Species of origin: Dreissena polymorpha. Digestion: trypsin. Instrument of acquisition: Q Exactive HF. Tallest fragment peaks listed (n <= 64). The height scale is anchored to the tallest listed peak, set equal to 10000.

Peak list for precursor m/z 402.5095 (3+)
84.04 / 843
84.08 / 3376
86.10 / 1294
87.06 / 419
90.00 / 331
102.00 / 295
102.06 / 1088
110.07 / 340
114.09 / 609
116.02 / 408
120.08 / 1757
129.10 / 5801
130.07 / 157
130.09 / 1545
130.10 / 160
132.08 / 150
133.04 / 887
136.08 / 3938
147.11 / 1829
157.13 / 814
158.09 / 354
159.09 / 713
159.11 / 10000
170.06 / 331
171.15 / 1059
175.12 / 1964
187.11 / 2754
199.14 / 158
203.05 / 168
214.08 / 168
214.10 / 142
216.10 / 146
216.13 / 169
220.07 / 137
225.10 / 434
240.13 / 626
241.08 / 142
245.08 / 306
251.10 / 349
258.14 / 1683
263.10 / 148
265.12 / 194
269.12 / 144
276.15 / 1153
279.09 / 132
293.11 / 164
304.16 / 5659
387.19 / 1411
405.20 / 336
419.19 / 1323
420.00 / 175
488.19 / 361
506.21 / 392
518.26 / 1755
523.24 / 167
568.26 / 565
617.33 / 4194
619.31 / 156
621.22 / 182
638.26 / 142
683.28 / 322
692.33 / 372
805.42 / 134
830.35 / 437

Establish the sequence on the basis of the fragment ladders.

Precursor: m/z 402.5095; charge: 3+; neutral mass: 1204.507 Da.

y series, read from the C-terminus, starting from water plus a proton (19.018):
y1 147.11: +128.09 = K
y2 276.15: +129.04 = E
y3 405.20: +129.05 = E
y4 568.26: +163.06 = Y
y5 683.28: +115.02 = D
y6 830.35: +147.07 = F
Taking the last y ion from MH+ leaves 375.16 = an unread stretch

Series: b; read from: N-terminus; start: a proton (1.007):
b 523.24: +522.23 = an unread stretch
b 638.26: +115.02 = D

What the steps support is <gap 375.16>FDYEEK; they leave the rest open.

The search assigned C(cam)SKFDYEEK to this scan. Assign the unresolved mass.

Gap 375.16 -> C(cam)SK (375.158)
Peptide mass: 1204.507 Da (calculated).

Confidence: secure
Ions assigned: {"E-H2O immonium": 84.04, "K-NH3 immonium": 84.08, "E immonium": 102.06, "F immonium": 120.08, "y1-H2O": 129.10, "y1-NH3": 130.09, "a1": 133.04, "Y immonium": 136.08, "y1": 147.11, "a2": 220.07, "y2-H2O": 258.14, "y2": 276.15, "y3-H2O": 387.19, "y3": 405.20, "b4-NH3": 506.21, "b4": 523.24, "y4": 568.26, "b5": 638.26, "y5": 683.28, "y6": 830.35}